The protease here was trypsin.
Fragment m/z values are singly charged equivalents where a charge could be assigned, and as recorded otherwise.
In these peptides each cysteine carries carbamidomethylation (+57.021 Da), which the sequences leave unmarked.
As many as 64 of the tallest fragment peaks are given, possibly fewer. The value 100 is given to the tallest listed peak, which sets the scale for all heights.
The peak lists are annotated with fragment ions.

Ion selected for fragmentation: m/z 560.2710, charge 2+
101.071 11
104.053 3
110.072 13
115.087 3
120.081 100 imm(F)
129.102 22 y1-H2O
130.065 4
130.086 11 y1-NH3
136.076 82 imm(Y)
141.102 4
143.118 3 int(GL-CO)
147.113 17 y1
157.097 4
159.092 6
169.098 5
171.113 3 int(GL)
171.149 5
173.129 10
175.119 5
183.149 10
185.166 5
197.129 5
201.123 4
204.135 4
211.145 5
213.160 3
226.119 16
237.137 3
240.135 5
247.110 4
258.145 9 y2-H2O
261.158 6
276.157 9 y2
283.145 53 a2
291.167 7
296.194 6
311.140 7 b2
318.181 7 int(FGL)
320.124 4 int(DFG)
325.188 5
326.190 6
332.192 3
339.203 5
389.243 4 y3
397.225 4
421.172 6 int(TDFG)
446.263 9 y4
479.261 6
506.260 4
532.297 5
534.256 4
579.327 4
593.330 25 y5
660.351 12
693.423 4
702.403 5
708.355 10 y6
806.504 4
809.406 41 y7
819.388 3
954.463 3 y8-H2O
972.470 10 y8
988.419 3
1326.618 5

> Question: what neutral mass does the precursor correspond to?
1118.527 Da [(m/z − 1.00728) × 2].

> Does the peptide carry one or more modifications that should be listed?
No, nothing to report.

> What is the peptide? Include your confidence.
{"FYTDFGLEK": "99%"}

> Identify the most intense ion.
Peak at m/z 120.081, assigned imm(F): the immonium ion of phenylalanine.

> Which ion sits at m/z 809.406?
Ion: y7. m/z: 809.406. Corresponds to the last 7 residues (TDFGLEK), charge 1+.

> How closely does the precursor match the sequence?
Using the theoretical m/z of 560.2715, one obtains an error of -0.9 ppm.